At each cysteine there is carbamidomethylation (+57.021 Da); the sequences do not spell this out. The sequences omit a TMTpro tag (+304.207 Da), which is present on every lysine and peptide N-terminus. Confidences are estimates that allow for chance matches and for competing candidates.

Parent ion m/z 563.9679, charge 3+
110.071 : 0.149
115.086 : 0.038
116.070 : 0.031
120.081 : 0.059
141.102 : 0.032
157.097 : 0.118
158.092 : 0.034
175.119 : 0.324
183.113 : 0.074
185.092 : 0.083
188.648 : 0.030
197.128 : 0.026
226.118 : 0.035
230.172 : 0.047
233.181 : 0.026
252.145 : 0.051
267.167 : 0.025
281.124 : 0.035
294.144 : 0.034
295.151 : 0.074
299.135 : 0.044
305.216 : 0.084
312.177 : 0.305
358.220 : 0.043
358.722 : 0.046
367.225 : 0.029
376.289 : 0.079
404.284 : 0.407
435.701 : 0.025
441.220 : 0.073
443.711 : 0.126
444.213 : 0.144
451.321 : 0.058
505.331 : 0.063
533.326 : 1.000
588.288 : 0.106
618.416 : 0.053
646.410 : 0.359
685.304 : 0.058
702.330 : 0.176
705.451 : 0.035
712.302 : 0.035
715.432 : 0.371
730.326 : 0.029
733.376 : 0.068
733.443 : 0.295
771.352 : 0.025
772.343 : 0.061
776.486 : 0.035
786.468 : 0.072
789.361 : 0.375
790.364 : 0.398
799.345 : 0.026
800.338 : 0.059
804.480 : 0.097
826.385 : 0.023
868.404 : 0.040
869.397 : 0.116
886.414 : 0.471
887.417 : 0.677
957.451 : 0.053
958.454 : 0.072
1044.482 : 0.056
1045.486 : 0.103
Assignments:
ion	m/z
y1 +R	175.119
y2 +H	312.177
y3 +E	441.220
y4 +F	588.288
y5 +N	702.330
y6 +S	789.361
y7 +P	886.414
y7^2+	443.711
y8 +A	957.451
y9 +S	1044.482
b1 +V	404.284
b2 +E	533.326
b3 +I	646.410
b4 +S	733.443
b5 +A	804.480
y1-NH3	158.092
y2-NH3	295.151
y5-NH3	685.304
y6-H2O	771.352
y6-NH3	772.343
y7-H2O	868.404
y7-NH3	869.397
b4-H2O	715.432
b5-H2O	786.468
a1	376.289
a2	505.331
a3	618.416
a5	776.486
internal-PS-CO	157.097
internal-PS	185.092
internal-PSN-H2O	281.124
internal-PSN	299.135
internal-PSNFEH	712.302
imm H	110.071
imm F	120.081
tag ion	305.216
Proposed sequence: VEISAPSNFEHR (confidence 99%)
Modifications: only the fixed ones; Formula: C68[13C]7H117N19[15N]2O23; Calculated monoisotopic mass: 1688.8807 Da; Intensity explained: 72%; Cleavages seen: 11 of 11; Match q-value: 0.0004; Protein match: Serine/threonine-protein kinase PAK 4 (PAK4, O96013); Position in protein: 9-20; Species: Homo sapiens; Precursor neutral mass: 1688.882 Da

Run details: Species: Homo sapiens. Experimental condition: material: cells. The protein sample was treated with trypsin for digestion. Ion dissociation was performed by HCD.